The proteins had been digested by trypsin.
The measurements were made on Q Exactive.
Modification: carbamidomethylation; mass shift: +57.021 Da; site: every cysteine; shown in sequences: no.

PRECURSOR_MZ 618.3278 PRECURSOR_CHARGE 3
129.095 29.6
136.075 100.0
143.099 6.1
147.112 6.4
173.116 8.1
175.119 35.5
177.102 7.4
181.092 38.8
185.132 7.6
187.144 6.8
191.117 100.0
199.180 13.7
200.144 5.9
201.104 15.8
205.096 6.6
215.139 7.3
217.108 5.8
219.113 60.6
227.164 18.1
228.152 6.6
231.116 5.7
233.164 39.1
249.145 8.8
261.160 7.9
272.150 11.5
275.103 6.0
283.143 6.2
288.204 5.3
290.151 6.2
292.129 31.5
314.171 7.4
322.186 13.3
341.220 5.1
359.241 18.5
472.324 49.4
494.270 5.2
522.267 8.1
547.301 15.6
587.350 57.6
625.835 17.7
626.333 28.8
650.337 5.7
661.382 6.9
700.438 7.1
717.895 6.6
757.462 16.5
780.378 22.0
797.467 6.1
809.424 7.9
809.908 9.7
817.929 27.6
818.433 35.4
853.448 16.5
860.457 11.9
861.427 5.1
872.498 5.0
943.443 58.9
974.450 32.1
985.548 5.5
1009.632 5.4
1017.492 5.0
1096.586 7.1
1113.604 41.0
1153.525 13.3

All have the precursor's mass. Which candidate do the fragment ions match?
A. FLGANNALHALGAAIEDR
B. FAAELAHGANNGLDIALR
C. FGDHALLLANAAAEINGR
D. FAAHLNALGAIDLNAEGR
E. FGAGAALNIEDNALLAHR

Option B. b and y ions that find a matching peak: 6 for A, 16 for B, 3 for C, 6 for D and 3 for E.

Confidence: confident, 99%
Ions assigned: 175.119 = y1; 191.117 = a2; 201.104 = b2-H2O; 219.113 = b2; 228.152 = y4-NH3++; 288.204 = y2; 290.151 = b3; 314.171 = int AEL; 322.186 = int LAH; 359.241 = y3; 472.324 = y4; 587.350 = y5; 625.835 = y12++; 700.438 = y6; 717.895 = y14++; 757.462 = y7; 809.424 = y16-NH3++; 817.929 = y16++; 818.433 = y16++ M+1; 853.448 = y17++; 985.548 = y9; 1096.586 = y11-NH3; 1113.604 = y11; 1153.525 = b12